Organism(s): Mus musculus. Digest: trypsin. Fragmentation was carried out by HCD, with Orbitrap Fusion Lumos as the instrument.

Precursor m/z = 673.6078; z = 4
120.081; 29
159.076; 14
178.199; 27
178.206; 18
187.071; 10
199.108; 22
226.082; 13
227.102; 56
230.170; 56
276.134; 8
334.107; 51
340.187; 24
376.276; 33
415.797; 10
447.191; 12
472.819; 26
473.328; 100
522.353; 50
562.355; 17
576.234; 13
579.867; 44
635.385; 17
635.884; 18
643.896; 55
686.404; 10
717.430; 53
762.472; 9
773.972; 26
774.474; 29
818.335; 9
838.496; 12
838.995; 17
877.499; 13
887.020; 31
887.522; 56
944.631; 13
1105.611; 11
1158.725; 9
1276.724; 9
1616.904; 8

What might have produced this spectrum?
DAM[Oxidation]LENQTPELFQDVNK[TMT6plex]PK[TMT6plex] 99%

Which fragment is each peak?
376.276 y1, 473.328 y2, 415.797 y3++, 944.631 y4, 472.819 y4++, 522.353 y5++, 1158.725 y6, 579.867 y6++, 643.896 y7++, 717.430 y8++, 773.972 y9++, 838.496 y10++, 887.020 y11++, 187.071 b2, 334.107 b3, 447.191 b4, 576.234 b5, 818.335 b7, 635.385 y7-NH3++, 159.076 a2, 199.108 int TP, 227.102 int PE, 276.134 int FQ, 340.187 int PEL, 686.404 int DVNK[TMT6plex], 120.081 immonium F, 230.170 whole tag, 635.884 y7-NH3++ 13C, 774.474 y9++ 13C, 838.995 y10++ 13C, 887.522 y11++ 13C